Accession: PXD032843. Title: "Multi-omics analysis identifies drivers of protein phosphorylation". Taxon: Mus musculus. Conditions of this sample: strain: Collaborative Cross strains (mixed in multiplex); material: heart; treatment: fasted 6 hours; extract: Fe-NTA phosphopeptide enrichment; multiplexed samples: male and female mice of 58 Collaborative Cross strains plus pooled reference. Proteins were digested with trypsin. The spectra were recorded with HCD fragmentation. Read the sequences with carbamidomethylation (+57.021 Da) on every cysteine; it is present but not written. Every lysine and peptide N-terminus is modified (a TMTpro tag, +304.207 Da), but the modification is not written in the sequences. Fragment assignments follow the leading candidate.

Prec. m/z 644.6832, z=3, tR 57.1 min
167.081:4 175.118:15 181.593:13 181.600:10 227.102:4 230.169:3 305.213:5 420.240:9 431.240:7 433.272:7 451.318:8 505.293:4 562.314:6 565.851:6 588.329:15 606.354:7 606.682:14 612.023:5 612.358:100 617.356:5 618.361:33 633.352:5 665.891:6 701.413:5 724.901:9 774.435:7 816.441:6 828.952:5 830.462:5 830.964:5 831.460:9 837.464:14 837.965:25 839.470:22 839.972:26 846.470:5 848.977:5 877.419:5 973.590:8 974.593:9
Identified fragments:
175.118  y1
837.464  y7
505.293  b2
431.240  b5++
973.590  y9-H3PO4
830.462  b13-H3PO4++
612.023  precursor-H3PO4+++
305.213  intact tag
830.964  b13-H3PO4++ iso1
831.460  b13-H3PO4++ iso2
974.593  y9-H3PO4 iso1
Rank 1: AEAERPHS[Phospho]LIGVIR (high)
Modifications: phosphorylation on S8 | Calculated mass: 1931.0315 Da | Mass error: -1.9 ppm | Intensity explained: 19% | Organism: Mus musculus